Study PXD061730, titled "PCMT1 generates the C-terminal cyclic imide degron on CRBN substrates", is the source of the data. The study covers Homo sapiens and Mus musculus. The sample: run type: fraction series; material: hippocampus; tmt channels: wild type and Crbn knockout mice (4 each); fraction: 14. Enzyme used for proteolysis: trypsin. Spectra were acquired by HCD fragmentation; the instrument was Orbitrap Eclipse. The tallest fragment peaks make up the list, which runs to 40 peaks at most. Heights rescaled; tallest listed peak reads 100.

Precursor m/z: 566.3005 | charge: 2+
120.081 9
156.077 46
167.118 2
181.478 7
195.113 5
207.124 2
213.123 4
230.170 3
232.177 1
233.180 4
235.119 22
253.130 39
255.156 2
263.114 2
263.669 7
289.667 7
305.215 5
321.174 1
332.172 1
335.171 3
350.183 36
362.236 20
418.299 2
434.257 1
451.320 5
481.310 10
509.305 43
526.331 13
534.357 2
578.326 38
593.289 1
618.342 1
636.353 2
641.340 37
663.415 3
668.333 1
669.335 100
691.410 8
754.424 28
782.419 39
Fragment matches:
156.077	y1
253.130	y2
350.183	y3
362.236	b1
509.305	b2
669.335	b3
782.419	b4
235.119	y2-H2O
332.172	y3-H2O
481.310	a2
641.340	a3
754.424	a4
167.118	int(PP-CO)
195.113	int(PP)
120.081	immonium F
305.215	intact tag
Sequence: (tmtpro)-GFC(cam)LPPH
Est. probability: 0.99
Lower-ranked matches: none in contention
Modifications: a TMTpro tag on the N-terminus and carbamidomethylation on C3
Molecular formula: C46[13C]7H79N11[15N]2O12S
Calculated mass: 1130.5867 Da
Precursor error: -0.3 ppm
Matched intensity: 79%
Bonds covered: 6 of 6
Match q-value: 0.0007
Termini: one end was not made by the enzyme
Residues the ladder does not order: none